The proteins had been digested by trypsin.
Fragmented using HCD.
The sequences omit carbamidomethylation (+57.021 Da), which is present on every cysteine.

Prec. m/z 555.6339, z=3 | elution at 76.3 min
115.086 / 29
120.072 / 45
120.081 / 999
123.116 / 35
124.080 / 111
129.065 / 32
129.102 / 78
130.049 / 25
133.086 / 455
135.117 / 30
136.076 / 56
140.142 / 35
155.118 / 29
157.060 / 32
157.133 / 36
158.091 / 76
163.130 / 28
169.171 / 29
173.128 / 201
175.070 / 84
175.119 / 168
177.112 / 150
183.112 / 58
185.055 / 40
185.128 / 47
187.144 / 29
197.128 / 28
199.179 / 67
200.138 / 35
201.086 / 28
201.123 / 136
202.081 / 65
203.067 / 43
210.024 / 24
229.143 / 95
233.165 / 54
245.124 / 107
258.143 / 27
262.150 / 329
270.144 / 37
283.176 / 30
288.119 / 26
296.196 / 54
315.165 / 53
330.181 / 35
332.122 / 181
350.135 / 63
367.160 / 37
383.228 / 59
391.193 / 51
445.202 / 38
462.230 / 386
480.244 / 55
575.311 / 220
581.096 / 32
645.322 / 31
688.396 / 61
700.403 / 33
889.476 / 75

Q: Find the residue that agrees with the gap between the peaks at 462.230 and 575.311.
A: Delta = 113.081; match: leucine or isoleucine (L/I) (residue mass 113.084).

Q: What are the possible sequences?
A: DSFLSLLSNLIAESR (prob. 99%)

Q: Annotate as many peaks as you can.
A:
120.08 imm. F
157.13 internal IA-CO
158.09 y1-NH3
173.13 internal LS-CO
175.07 a2
175.12 y1
183.11 internal LS-H2O
185.06 b2-H2O
185.13 internal IA
201.09 internal AE
201.12 internal LS
202.08 internal SN
203.07 b2
245.12 y2-NH3
262.15 y2
288.12 internal AES
315.17 internal LSN
332.12 b3-H2O
350.14 b3
391.19 y3
445.20 b4-H2O
462.23 y4
575.31 y5
645.32 b6-H2O
688.40 y6
889.48 y8

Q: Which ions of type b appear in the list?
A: b2 and b3.

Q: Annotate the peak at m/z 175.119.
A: The ion observed at m/z 175.119 is y1. It represents the last residue (R), charge 1+.

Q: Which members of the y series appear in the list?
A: y1, y2, y3, y4, y5, y6 and y8.

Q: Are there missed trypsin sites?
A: Missed sites: 0.